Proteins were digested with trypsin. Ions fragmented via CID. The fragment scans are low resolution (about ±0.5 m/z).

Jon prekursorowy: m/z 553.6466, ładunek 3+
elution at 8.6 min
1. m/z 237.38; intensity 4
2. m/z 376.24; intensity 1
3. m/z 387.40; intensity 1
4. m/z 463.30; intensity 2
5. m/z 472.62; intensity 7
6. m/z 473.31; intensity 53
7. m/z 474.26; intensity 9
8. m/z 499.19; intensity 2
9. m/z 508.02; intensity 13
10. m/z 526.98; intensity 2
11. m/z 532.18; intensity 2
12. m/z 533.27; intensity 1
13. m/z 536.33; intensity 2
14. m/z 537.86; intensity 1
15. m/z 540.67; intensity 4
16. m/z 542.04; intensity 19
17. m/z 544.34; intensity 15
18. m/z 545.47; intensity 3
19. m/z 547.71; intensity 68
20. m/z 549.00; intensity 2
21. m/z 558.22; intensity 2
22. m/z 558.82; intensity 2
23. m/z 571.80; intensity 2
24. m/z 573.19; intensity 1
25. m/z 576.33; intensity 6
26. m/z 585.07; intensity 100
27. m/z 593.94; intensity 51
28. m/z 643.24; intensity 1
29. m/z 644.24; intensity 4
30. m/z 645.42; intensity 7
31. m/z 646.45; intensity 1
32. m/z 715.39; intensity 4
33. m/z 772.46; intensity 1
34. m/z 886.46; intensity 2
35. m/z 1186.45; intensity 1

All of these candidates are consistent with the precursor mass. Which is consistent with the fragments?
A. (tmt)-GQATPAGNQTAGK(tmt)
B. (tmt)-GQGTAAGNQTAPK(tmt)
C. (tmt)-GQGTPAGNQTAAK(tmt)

Candidate B: (tmt)-GQGTAAGNQTAPK(tmt). Count the b and y ions that match: 2 for A, 15 for B and 4 for C.

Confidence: very high
Peak annotations:
y2 2+ 237.38
y1 376.24
y7 2+ 472.62
y2 473.31
y2 isotope 474.26
b9 2+ 508.02
y3 544.34
y3 isotope 545.47
precursor-H2O 3+ 547.71
b10 2+ 558.22
b11-H2O 2+ 585.07
b11 2+ 593.94
b5 644.24
y4 645.42
y4 isotope 646.45
b6 715.39
b7 772.46
b8 886.46